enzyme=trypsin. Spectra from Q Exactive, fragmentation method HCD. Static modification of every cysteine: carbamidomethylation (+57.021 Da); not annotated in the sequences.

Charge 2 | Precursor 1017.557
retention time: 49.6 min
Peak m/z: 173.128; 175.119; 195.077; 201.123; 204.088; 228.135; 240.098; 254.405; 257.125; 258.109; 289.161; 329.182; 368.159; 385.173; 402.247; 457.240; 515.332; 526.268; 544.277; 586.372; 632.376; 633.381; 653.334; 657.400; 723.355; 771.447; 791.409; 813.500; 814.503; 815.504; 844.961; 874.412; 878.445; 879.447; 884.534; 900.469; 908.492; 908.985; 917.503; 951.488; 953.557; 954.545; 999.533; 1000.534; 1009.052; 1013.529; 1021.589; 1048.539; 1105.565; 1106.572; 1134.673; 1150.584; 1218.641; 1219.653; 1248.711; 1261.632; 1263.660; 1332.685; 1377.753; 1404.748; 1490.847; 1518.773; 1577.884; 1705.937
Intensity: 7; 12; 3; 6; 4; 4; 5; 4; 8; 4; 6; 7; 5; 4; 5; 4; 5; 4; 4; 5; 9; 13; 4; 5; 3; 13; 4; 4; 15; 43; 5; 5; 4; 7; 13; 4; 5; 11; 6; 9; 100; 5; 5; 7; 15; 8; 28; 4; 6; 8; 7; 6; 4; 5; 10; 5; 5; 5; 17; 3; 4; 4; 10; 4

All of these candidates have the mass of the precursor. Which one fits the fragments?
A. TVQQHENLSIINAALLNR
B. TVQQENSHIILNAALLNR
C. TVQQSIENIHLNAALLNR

It's C: TVQQSIENIHLNAALLNR. Per candidate, the matched b and y ions number 17 for A, 16 for B and 23 for C.

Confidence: 99%
Fragment matches: a2 = 173.128 | y1 = 175.119 | b2 = 201.123 | int(VQ) = 228.135 | int(QQ) = 257.125 | y2 = 289.161 | b3 = 329.182 | y3 = 402.247 | b4 = 457.240 | y4 = 515.332 | b5-H2O = 526.268 | b5 = 544.277 | y5 = 586.372 | y6 = 657.400 | y7 = 771.447 | y15-NH3²⁺ = 844.961 | y8 = 884.534 | y16-H2O²⁺ = 908.492 | y16-NH3²⁺ = 908.985 | y16²⁺ = 917.503 | precursor-NH3²⁺ = 1009.052 | b9 = 1013.529 | y9 = 1021.589 | y10 = 1134.673 | b10 = 1150.584 | y11 = 1248.711 | b11 = 1263.660 | y12 = 1377.753 | y13 = 1490.847 | y14 = 1577.884 | y15 = 1705.937